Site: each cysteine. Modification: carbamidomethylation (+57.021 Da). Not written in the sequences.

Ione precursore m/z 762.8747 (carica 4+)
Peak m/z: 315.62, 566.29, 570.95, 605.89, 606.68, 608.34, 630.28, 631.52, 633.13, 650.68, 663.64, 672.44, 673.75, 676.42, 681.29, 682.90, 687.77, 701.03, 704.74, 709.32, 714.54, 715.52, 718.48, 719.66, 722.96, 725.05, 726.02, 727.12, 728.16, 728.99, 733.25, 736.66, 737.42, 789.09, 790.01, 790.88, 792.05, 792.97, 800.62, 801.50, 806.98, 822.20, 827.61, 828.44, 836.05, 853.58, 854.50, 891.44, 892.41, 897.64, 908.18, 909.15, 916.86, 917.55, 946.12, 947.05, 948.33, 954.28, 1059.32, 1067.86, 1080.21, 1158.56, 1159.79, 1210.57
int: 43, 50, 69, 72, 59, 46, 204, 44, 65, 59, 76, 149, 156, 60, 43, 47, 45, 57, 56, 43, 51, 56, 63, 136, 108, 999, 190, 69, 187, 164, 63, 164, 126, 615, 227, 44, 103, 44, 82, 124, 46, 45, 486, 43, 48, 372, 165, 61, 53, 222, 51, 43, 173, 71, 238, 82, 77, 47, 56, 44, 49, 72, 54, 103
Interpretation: GDEGPIGHQGPIGQEGAPGRPGSPGLPGM(+15.99)PGR
How sure: 90%
Modified residues: oxidation on M29
Formula: C128H202N42O43S
Mass error: +2.1 ppm
Backbone bonds with an ion: 11 of 31
Measured neutral mass: 3047.470 Da
Order not fixed by the main ion series: G1-E3, G4-I6, G7-Q9, G10-I12, G16-A17, P18-S23, G25-L26, P27-R32
What each peak is:
630.28: y6
800.62: y8
897.64: y9
725.05: y15²⁺
789.09: y17²⁺
853.58: y18²⁺
917.55: y19²⁺
946.12: y20²⁺
827.61: y26³⁺
916.86: y29³⁺
891.44: b9
1158.56: b12
672.44: b14²⁺
1210.57: b26²⁺
792.05: b17-H2O²⁺

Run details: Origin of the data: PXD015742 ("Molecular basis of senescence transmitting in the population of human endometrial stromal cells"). The sample is from Homo sapiens. Conditions of this sample: strain: endometrial stromal cells from menstrual blood; material: conditioned medium (secretome); treatment: sublethal H2O2 oxidative stress (senescent); time: 7 days after oxidative stress; medium: serum-free DMEM/F12, 16 h conditioning. Proteolytic enzyme: trypsin. The instrument in this experiment was LTQ Orbitrap Velos. Low-resolution MS/MS; allow 0.5 m/z on fragment masses.